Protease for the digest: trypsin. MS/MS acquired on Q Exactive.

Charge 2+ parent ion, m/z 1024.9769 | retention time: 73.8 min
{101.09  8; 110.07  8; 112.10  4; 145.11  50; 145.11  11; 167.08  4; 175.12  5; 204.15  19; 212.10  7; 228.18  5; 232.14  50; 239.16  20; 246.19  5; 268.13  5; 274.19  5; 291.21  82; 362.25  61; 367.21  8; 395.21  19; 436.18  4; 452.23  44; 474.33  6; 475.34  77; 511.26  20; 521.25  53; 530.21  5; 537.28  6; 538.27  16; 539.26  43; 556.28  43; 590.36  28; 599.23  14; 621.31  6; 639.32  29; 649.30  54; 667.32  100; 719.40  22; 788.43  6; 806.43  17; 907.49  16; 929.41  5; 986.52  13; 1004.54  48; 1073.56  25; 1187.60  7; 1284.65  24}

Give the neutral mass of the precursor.
The expression (m/z − 1.00728) × 2 evaluates to 2047.939 Da.

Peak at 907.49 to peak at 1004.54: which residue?
The spacing of 97.05 matches proline (P), whose residue mass is 97.05.

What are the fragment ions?
- 291.21: y1 +K[iTRAQ4plex]
- 362.25: y2 +A
- 475.34: y3 +L
- 590.36: y4 +D
- 719.40: y5 +E
- 806.43: y6 +S
- 907.49: y7 +T
- 1004.54: y8 +P
- 232.14: b1 +[iTRAQ4plex]-S
- 395.21: b2 +Y
- 452.23: b3 +G
- 539.26: b4 +S
- 667.32: b5 +Q
- 274.19: y1-NH3
- 788.43: y6-H2O
- 986.52: y8-H2O
- 1073.56: y9-H3PO4
- 537.28: y9-H3PO4²⁺
- 1187.60: y10-H3PO4
- 1284.65: y11-H3PO4
- 521.25: b4-H2O
- 649.30: b5-H2O
- 204.15: a1
- 367.21: a2
- 511.26: a4
- 639.32: a5
- 212.10: internal PN
- 436.18: internal YGSQ
- 530.21: internal PTSED
- 145.11: whole tag

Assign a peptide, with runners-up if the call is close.
[iTRAQ4plex]-SYGSQPNS[Phospho]PTSEDLAK[iTRAQ4plex]
Confidence in the match: almost certain, 99%

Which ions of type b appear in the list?
b1, b2, b3, b4 and b5.

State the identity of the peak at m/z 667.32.
The ion b5 accounts for m/z 667.32: the first 5 residues (SYGSQ), charge 1+.